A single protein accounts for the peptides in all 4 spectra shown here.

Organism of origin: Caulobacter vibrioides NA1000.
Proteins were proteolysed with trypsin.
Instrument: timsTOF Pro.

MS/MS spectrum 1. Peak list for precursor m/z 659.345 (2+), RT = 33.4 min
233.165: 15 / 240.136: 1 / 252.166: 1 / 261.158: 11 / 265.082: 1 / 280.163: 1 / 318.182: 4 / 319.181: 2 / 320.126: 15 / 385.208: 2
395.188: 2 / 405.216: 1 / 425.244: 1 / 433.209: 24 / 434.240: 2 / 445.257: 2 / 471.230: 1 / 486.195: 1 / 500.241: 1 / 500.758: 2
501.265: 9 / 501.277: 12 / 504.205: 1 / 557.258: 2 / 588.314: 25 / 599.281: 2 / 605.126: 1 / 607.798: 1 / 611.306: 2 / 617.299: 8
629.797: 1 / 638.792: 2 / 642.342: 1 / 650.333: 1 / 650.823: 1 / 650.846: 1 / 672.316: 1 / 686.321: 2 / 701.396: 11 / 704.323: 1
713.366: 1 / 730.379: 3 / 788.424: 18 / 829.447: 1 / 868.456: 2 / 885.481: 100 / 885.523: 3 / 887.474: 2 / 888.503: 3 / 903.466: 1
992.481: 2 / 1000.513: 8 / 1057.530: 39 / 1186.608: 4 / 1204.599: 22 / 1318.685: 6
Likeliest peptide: IFGDPSLSGPTAR
Certainty: 0.99
Peaks accounted for: y5 501.277; y6 588.314; y7 701.396; y8 788.424; y9 885.481; y10 1000.513; y10 2+ 500.758; y11 1057.530; y12 1204.599; b2 261.158; b3 318.182; b4 433.209; b6 617.299; b7 730.379; y9-NH3 868.456; y9-H2O 2+ 434.240; b6-H2O 599.281; a2 233.165; a4 405.216; int FGD 320.126; int PSLS 385.208

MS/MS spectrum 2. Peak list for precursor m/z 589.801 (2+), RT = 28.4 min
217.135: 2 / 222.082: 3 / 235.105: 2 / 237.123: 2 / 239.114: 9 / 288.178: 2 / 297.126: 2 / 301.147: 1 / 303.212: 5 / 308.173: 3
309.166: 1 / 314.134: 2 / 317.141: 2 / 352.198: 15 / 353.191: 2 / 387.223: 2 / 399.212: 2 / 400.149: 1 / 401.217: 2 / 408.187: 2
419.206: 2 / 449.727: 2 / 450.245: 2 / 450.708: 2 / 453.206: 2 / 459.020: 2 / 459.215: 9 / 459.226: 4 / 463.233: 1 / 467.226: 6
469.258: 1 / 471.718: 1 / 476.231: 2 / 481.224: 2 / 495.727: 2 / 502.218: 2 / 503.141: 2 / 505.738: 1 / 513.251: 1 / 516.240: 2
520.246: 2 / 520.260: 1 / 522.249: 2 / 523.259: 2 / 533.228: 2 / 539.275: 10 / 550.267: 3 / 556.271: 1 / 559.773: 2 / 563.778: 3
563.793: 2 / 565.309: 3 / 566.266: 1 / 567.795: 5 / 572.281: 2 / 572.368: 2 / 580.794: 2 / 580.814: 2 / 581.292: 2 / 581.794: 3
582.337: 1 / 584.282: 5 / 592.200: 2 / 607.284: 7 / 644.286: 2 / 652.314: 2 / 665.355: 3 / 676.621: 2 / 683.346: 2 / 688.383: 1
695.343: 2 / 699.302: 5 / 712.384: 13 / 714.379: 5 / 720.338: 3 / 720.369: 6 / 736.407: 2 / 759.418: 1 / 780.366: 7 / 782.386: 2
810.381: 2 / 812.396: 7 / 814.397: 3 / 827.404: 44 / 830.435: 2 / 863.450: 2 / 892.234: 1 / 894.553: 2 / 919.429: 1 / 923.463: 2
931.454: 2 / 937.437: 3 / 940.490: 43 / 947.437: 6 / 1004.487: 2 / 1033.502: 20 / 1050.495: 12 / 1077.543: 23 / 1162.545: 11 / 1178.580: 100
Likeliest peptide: THLDFFDRK
Certainty: 0.99
Peaks accounted for: y2 303.212; y4 565.309; y5 712.384; y6 827.404; y7 940.490; y8 1077.543; y8 2+ 539.275; b2 239.114; b3 352.198; b4 467.226; y3-NH3 401.217; y5-NH3 695.343; y6-NH3 810.381; y7-NH3 923.463; prec-H2O 2+ 580.794; prec-NH3 2+ 581.292; int FDR 419.206; int LDFF 523.259

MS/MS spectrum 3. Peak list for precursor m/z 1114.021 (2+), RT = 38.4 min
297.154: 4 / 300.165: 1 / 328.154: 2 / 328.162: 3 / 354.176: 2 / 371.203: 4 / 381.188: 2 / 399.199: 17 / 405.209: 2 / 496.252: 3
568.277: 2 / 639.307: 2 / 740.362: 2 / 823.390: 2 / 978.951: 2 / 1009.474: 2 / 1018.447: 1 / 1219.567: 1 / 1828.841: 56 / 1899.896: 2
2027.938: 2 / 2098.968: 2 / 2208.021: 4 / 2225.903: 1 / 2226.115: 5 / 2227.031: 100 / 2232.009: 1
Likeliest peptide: AGAAGAPPTEWSLYDTAYTER
Certainty: 0.99
Peaks accounted for: y3 405.209; y4 568.277; y5 639.307; y6 740.362; y8 1018.447; y15 1828.841; y16 1899.896; y17 2+ 978.951; y18 2027.938; y19 2098.968; b5 328.162; b6 399.199; b7 496.252; b10 823.390; b11 1009.474; b6-H2O 381.188; a5 300.165; a6 371.203; prec 2227.031; int AGAP 297.154

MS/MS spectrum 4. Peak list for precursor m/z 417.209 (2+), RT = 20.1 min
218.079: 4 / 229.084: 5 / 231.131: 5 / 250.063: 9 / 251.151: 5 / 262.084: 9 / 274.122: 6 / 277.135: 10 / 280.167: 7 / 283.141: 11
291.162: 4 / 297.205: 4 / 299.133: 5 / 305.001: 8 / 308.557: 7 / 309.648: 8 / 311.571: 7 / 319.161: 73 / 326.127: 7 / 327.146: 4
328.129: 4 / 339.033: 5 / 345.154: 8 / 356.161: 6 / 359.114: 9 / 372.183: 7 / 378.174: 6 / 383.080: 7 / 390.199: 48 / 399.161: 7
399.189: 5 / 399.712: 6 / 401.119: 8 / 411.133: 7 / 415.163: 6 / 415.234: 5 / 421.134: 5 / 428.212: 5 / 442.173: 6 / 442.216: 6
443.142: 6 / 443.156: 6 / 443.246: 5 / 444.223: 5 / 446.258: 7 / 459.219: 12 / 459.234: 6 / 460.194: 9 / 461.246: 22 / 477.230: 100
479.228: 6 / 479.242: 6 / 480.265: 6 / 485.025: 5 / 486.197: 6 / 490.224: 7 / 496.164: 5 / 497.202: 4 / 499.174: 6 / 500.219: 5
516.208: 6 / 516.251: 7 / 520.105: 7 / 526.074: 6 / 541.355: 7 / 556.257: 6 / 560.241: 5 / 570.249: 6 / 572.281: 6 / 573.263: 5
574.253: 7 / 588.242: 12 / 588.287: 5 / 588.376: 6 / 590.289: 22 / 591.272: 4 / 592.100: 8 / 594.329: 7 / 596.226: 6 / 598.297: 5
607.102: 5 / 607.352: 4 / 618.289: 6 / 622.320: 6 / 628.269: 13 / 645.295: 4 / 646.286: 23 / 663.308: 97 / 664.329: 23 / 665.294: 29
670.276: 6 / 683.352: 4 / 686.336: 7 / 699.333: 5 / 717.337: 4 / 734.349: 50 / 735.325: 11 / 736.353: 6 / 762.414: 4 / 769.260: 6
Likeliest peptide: VAWSADGK
Certainty: 0.99
Peaks accounted for: y3 319.161; y4 390.199; y5 477.230; y6 663.308; y7 734.349; b4 444.223; y4-H2O 372.183; y5-H2O 459.219; y6-H2O 645.295; y6-NH3 646.286; int AWS-H2O 327.146; int AWS 345.154

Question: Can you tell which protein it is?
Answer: Xaa-pro dipeptidyl-peptidase (CCNA_02237, A0A0H3CBJ5).

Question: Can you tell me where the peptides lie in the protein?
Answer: IFGDPSLSGPTAR (29-41), VAWSADGK (288-295), AGAAGAPPTEWSLYDTAYTER (622-642), THLDFFDRK (726-734).

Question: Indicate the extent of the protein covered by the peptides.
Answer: Of the 738 residues in the protein, the peptides cover 51, or 7%.